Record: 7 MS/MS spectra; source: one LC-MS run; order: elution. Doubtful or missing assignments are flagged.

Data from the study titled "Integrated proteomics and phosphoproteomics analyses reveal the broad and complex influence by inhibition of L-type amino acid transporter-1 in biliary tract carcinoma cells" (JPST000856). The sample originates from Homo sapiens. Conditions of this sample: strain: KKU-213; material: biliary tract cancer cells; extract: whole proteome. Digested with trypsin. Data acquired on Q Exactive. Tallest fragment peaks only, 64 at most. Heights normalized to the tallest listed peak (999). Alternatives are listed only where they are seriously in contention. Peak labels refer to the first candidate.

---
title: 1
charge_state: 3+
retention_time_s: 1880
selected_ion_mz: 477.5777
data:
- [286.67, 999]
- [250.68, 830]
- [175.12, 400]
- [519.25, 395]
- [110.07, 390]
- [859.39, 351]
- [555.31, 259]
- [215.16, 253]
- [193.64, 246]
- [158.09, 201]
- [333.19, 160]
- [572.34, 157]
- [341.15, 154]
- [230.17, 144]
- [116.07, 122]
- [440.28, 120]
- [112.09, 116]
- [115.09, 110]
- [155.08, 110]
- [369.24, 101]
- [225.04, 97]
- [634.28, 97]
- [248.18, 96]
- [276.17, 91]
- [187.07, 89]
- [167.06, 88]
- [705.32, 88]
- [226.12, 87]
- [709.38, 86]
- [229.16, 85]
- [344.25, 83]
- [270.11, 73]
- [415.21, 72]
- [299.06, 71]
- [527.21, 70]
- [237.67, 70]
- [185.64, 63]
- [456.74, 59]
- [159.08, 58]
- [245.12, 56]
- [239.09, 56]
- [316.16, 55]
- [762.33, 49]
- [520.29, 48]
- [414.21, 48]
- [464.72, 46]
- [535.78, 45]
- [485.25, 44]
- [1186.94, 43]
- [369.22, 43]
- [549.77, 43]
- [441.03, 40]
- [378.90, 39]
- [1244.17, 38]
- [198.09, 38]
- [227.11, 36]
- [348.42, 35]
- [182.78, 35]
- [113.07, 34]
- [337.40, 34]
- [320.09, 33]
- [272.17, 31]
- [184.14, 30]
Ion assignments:
m/z 175.12: y(1)
m/z 333.19: y(3)
m/z 519.25: y(5)
m/z 634.28: y(6)
m/z 705.32: y(7)
m/z 762.33: y(8)
m/z 859.39: y(9)
m/z 193.64: b(1)++
m/z 229.16: b(2)++
m/z 572.34: b(3)
m/z 286.67: b(3)++
m/z 456.74: b(7)++
m/z 485.25: b(8)++
m/z 549.77: b(9)++
m/z 158.09: y(1)-NH3
m/z 245.12: y(2)-NH3
m/z 316.16: y(3)-NH3
m/z 440.28: b(2)-NH3
m/z 555.31: b(3)-NH3
m/z 709.38: b(5)-NH3
m/z 155.08: internal PG
m/z 159.08: internal AS
m/z 187.07: internal AD
m/z 226.12: internal PGA
m/z 270.11: internal DPG
m/z 341.15: internal ADPG
m/z 527.21: internal PGADGE
m/z 112.09: imm(R-NH3)
m/z 230.17: whole tag
Best candidate: [+229.1629]-RADPGADGEASR
Estimated confidence: 0.99
Neutral mass: 1429.711 Da

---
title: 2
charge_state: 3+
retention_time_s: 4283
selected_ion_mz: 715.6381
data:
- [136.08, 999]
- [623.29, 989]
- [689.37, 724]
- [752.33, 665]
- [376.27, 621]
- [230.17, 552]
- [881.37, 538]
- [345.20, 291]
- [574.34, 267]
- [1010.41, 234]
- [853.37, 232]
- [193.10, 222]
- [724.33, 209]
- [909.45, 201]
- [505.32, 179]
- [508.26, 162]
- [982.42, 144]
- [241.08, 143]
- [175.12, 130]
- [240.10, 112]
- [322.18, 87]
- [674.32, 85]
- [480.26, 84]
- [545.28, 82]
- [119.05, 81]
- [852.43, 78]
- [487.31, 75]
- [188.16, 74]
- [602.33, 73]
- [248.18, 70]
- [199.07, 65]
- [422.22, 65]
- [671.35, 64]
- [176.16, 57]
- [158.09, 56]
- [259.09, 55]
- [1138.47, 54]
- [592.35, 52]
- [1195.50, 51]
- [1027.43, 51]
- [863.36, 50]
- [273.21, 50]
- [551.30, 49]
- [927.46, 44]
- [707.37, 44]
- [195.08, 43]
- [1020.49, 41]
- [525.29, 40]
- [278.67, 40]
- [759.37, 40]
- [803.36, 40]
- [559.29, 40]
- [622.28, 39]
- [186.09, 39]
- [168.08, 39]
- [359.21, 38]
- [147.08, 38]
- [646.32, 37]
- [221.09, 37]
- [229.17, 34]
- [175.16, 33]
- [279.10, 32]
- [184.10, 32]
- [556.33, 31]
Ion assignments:
m/z 376.27: y(1)
m/z 505.32: y(2)
m/z 345.20: b(1)
m/z 508.26: b(2)
m/z 623.29: b(3)
m/z 752.33: b(4)
m/z 881.37: b(5)
m/z 1010.41: b(6)
m/z 1138.47: b(7)
m/z 1195.50: b(8)
m/z 487.31: y(2)-H2O
m/z 574.34: y(3)-H3PO4
m/z 689.37: y(4)-H3PO4
m/z 852.43: y(5)-H3PO4
m/z 909.45: y(6)-H3PO4
m/z 863.36: b(5)-H2O
m/z 480.26: a(2)
m/z 724.33: a(4)
m/z 853.37: a(5)
m/z 982.42: a(6)
m/z 158.09: internal QG-CO
m/z 186.09: internal QG
m/z 193.10: internal GY-CO
m/z 221.09: internal GY
m/z 241.08: internal EE-H2O
m/z 259.09: internal EE
m/z 279.10: internal YD
m/z 136.08: imm(Y)
m/z 230.17: whole tag
Best candidate: [+229.1629]-DYDEEEQGYDS[+79.9663]EK[+229.1629]
Estimated confidence: 0.99
Neutral mass: 2143.892 Da

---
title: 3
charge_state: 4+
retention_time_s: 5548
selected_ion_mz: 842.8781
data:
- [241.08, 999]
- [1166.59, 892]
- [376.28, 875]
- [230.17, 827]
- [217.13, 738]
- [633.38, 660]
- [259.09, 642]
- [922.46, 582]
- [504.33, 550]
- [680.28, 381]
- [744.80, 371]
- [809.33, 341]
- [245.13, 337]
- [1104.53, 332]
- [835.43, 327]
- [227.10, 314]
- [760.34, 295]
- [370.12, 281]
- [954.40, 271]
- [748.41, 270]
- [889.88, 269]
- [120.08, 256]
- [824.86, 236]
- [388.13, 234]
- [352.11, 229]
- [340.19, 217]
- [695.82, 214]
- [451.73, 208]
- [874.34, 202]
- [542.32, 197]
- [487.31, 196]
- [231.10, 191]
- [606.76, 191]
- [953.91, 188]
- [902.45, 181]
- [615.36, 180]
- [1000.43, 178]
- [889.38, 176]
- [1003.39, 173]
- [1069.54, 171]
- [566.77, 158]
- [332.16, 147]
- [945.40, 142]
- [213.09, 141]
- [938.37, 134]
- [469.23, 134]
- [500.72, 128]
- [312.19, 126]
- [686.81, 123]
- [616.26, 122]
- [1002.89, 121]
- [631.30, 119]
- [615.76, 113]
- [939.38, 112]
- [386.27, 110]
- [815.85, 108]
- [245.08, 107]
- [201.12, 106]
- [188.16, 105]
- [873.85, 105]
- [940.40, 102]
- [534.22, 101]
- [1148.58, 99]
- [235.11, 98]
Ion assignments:
m/z 376.28: y(1)
m/z 504.33: y(2)
m/z 633.38: y(3)
m/z 748.41: y(4)
m/z 835.43: y(5)
m/z 922.46: y(6)
m/z 1069.54: y(7)
m/z 1166.59: y(8)
m/z 386.27: b(1)
m/z 1000.43: b(7)
m/z 500.72: b(7)++
m/z 615.76: b(9)++
m/z 680.28: b(10)++
m/z 744.80: b(11)++
m/z 809.33: b(12)++
m/z 873.85: b(13)++
m/z 938.37: b(14)++
m/z 1002.89: b(15)++
m/z 487.31: y(2)-NH3
m/z 615.36: y(3)-H2O
m/z 1148.58: y(8)-H2O
m/z 542.32: b(3)-H2O
m/z 902.45: b(7)-H3PO4
m/z 451.73: b(7)-H3PO4++
m/z 566.77: b(9)-H3PO4++
m/z 606.76: b(9)-H2O++
m/z 631.30: b(10)-H3PO4++
m/z 695.82: b(11)-H3PO4++
m/z 760.34: b(12)-H3PO4++
m/z 824.86: b(13)-H3PO4++
m/z 889.38: b(14)-H3PO4++
m/z 953.91: b(15)-H3PO4++
m/z 213.09: internal TE-H2O
m/z 217.13: internal PF-CO
m/z 231.10: internal TE
m/z 235.11: internal FS
m/z 241.08: internal EE-H2O
m/z 245.08: internal DE
m/z 245.13: internal PF
m/z 259.09: internal EE
m/z 332.16: internal PFS
m/z 370.12: internal EEE-H2O
m/z 388.13: internal EEE
m/z 534.22: internal PFSSD
m/z 120.08: imm(F)
m/z 230.17: whole tag
m/z 616.26: b(9)++ M+1
m/z 874.34: b(13)++ M+1
m/z 889.88: b(14)-H3PO4++ M+1
m/z 954.40: b(15)-H3PO4++ M+1
m/z 1003.39: b(15)++ M+1
Best candidate: [+229.1629]-RSSTS[+79.9663]GDTEEEEEEEVVPFSSDEQK[+229.1629]
Estimated confidence: 0.35
Could also be: [+229.1629]-RSS[+79.9663]TSGDTEEEEEEEVVPFSSDEQK[+229.1629] - 0.25; [+229.1629]-RS[+79.9663]STSGDTEEEEEEEVVPFSSDEQK[+229.1629] - 0.20; [+229.1629]-RSST[+79.9663]SGDTEEEEEEEVVPFSSDEQK[+229.1629] - 0.15
Localization is not certain.
Neutral mass: 3367.483 Da

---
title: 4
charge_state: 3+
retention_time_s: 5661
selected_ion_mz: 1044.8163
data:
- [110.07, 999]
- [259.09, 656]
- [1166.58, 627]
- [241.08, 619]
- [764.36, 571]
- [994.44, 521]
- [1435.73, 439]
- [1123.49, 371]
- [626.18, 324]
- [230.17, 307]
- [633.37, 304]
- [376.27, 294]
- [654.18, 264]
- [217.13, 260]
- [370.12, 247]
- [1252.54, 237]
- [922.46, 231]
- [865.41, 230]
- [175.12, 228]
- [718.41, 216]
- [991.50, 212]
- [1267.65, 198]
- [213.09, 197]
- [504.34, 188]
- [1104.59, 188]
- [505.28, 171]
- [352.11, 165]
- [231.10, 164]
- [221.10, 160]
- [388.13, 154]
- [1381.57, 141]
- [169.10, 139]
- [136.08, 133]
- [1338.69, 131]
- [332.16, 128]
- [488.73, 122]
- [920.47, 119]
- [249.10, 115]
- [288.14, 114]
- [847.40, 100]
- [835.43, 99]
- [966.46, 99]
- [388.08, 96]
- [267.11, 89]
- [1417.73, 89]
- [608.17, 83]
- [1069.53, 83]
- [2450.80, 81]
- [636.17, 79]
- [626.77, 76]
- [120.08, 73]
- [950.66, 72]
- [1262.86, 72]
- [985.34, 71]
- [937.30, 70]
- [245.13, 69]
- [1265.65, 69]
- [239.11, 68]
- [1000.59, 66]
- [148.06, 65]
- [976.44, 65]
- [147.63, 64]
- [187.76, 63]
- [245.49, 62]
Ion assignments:
m/z 376.27: y(1)
m/z 504.34: y(2)
m/z 633.37: y(3)
m/z 835.43: y(5)
m/z 922.46: y(6)
m/z 1069.53: y(7)
m/z 1166.58: y(8)
m/z 1265.65: y(9)
m/z 505.28: b(3)
m/z 764.36: b(6)
m/z 865.41: b(7)
m/z 994.44: b(8)
m/z 1123.49: b(9)
m/z 1252.54: b(10)
m/z 1381.57: b(11)
m/z 847.40: b(7)-H2O
m/z 976.44: b(8)-H2O
m/z 966.46: a(8)
m/z 332.16: internal PFS
m/z 370.12: internal EEE-H2O
m/z 388.13: internal EEE
m/z 120.08: imm(F)
m/z 230.17: whole tag
Best candidate: [+229.1629]-SSTSGDTEEEEEEEVVPFSSDEQK[+229.1629]
Estimated confidence: 0.99
Neutral mass: 3131.427 Da

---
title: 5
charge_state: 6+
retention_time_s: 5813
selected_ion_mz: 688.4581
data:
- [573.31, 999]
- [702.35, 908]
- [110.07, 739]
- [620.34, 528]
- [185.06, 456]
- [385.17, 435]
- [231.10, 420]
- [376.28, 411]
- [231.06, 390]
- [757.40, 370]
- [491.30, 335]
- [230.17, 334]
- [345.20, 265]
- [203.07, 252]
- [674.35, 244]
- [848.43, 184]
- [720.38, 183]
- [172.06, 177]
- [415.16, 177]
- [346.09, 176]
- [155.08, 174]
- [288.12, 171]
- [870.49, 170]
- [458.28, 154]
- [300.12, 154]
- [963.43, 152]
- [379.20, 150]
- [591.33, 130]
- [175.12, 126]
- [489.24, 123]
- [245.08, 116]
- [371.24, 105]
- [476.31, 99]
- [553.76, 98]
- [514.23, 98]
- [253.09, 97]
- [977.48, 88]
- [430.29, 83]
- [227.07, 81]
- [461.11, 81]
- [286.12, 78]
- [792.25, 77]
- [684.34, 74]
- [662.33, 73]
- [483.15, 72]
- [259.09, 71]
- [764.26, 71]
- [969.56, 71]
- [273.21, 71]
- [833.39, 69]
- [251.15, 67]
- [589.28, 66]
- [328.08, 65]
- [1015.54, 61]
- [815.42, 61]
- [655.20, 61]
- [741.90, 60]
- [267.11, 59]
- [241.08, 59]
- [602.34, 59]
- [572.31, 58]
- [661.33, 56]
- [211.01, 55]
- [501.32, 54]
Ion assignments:
m/z 376.28: y(1)
m/z 491.30: y(2)
m/z 620.34: y(3)
m/z 757.40: y(4)
m/z 379.20: y(4)++
m/z 870.49: y(5)
m/z 969.56: y(6)
m/z 741.90: y(11)++
m/z 345.20: b(1)
m/z 458.28: b(2)
m/z 573.31: b(3)
m/z 702.35: b(4)
m/z 833.39: b(5)
m/z 602.34: y(3)-H2O
m/z 684.34: b(4)-H2O
m/z 430.29: a(2)
m/z 674.35: a(4)
m/z 155.08: internal PG
m/z 203.07: internal DD-CO
m/z 227.07: internal DE-H2O
m/z 231.06: internal DD
m/z 245.08: internal DE
m/z 251.15: internal LH
m/z 253.09: internal DH
m/z 267.11: internal HE
m/z 286.12: internal PGM
m/z 346.09: internal DDD
m/z 415.16: internal PGME
m/z 461.11: internal DDDD
m/z 483.15: internal DHDD
m/z 514.23: internal PGMEV
m/z 110.07: imm(H)
m/z 230.17: whole tag
Best candidate: [+229.1629]-DLDEMDDDDDDDDVGDHDDDHPGMEVVLHEDK[+229.1629]
Estimated confidence: 0.90
Neutral mass: 4124.705 Da

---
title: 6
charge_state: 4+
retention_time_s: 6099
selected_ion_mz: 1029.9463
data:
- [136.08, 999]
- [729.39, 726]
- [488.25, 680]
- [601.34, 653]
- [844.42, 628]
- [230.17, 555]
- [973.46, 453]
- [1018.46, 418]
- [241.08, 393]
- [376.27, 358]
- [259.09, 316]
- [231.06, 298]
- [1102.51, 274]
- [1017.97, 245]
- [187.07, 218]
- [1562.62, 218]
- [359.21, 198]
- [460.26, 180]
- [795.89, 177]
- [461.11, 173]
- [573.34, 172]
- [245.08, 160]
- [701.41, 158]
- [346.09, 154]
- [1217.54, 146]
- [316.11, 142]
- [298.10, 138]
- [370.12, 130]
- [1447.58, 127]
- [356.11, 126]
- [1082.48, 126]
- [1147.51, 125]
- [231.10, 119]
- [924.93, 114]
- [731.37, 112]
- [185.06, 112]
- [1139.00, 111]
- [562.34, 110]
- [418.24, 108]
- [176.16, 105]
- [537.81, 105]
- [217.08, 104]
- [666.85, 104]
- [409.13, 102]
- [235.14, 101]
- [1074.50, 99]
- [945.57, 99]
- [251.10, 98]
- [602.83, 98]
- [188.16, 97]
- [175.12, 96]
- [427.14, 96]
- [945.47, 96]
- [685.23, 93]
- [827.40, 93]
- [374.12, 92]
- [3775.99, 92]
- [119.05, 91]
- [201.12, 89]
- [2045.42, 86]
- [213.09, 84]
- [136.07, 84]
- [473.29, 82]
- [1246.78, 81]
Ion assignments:
m/z 376.27: y(1)
m/z 562.34: y(3)
m/z 945.57: y(7)
m/z 473.29: y(7)++
m/z 537.81: y(8)++
m/z 666.85: y(10)++
m/z 731.37: y(11)++
m/z 795.89: y(12)++
m/z 924.93: y(14)++
m/z 1017.97: y(16)++
m/z 1082.48: y(17)++
m/z 359.21: b(1)
m/z 488.25: b(2)
m/z 601.34: b(3)
m/z 729.39: b(4)
m/z 844.42: b(5)
m/z 973.46: b(6)
m/z 1102.51: b(7)
m/z 1217.54: b(8)
m/z 1447.58: b(10)
m/z 1562.62: b(11)
m/z 701.41: y(4)-NH3
m/z 827.40: b(5)-NH3
m/z 460.26: a(2)
m/z 573.34: a(3)
m/z 945.47: a(6)
m/z 187.07: internal EG
m/z 217.08: internal DE-CO
m/z 231.06: internal DD
m/z 231.10: internal EE-CO
m/z 241.08: internal EE-H2O
m/z 245.08: internal DE
m/z 259.09: internal EE
m/z 298.10: internal EEG-H2O
m/z 316.11: internal EEG
m/z 346.09: internal DDD
m/z 356.11: internal DEE-H2O
m/z 374.12: internal DEE
m/z 461.11: internal DDDD
m/z 136.08: imm(Y)
m/z 230.17: whole tag
m/z 1018.46: y(16)++ M+1
Best candidate: [+229.1629]-EEIQDEEDDDDYVEEGEEEEEEEEGGLRGEK[+229.1629]
Estimated confidence: 0.99
Neutral mass: 4115.756 Da

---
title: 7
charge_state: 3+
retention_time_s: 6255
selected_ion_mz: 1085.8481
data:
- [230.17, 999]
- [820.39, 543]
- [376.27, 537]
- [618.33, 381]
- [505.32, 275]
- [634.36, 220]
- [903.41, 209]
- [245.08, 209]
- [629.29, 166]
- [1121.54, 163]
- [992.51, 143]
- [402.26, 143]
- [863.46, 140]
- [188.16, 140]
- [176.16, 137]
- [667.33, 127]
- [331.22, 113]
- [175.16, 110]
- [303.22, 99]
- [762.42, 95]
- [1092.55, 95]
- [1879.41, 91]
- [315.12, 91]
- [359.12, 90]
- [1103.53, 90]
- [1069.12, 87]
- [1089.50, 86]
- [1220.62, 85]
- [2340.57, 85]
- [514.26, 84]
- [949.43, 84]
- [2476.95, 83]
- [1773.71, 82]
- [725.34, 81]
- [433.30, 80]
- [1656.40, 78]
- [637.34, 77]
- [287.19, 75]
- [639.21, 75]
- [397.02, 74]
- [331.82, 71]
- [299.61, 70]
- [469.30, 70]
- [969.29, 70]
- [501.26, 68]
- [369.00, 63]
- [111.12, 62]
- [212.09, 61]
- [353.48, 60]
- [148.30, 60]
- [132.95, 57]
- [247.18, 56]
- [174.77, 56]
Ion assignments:
m/z 376.27: y(1)
m/z 505.32: y(2)
m/z 634.36: y(3)
m/z 762.42: y(4)
m/z 863.46: y(5)
m/z 992.51: y(6)
m/z 1121.54: y(7)
m/z 1220.62: y(8)
m/z 331.22: b(1)
m/z 402.26: b(2)
m/z 618.33: b(4)
m/z 820.39: b(6)
m/z 949.43: b(7)
m/z 667.33: b(10)++
m/z 903.41: b(14)++
m/z 1103.53: y(7)-H2O
m/z 303.22: a(1)
m/z 245.08: internal DE
m/z 514.26: internal DERI
m/z 230.17: whole tag
Best candidate: [+229.1629]-TATDSDERIDDEIDTEVEETQEEK[+229.1629]
Estimated confidence: 0.99
Neutral mass: 3254.522 Da